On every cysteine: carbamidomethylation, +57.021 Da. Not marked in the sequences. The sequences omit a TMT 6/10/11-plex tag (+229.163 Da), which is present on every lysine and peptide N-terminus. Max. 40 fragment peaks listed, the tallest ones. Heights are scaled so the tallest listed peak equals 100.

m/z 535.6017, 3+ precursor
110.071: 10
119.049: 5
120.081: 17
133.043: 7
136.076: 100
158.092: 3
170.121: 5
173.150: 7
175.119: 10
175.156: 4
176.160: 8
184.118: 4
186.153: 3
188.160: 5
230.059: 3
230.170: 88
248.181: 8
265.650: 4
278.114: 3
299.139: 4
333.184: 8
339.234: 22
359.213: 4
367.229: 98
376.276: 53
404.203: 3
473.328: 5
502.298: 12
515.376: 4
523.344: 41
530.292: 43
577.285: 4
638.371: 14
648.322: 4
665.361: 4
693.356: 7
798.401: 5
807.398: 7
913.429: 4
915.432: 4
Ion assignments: y1 +K 376.276; y2 +F 523.344; y3 +D 638.371; y4 +C 798.401; b1 +H 367.229; b1 2+ 184.118; b2 +Y 530.292; b2 2+ 265.650; b3 +Y 693.356; b4 +N 807.398; b4 2+ 404.203; a1 339.234; a2 502.298; a3 665.361; internal YN 278.114; Imm-H 110.071; Imm-F 120.081; Imm-C(cam) 133.043; Imm-Y 136.076; whole tag 230.170
Hits:
1) HYYNCDFK: 99%
Molecular formula: C68[13C]8H107N15[15N]2O19S | Monoisotopic mass: 1603.7859 Da | Precursor mass error: -1.6 ppm | Explained intensity: 84% | Bond coverage: 7 of 7 | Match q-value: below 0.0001 | Organism: Mus musculus | Neutral mass: 1603.783 Da | Order not fixed by the main ion series: none

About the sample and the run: The sample under study is from Mus musculus. Recorded for this sample: strain: C57BL/6J background; material: hippocampus; time: postnatal day 20; extract: total proteome (phospho-enrichment flow-through), high-pH reversed-phase fraction; tmt mix: 5 control and 5 Ndr1/2 double knockout hippocampi; fraction: high-pH fraction 4. Digestion was done with trypsin. Peptides were fragmented with HCD and the spectra were recorded on Orbitrap Eclipse.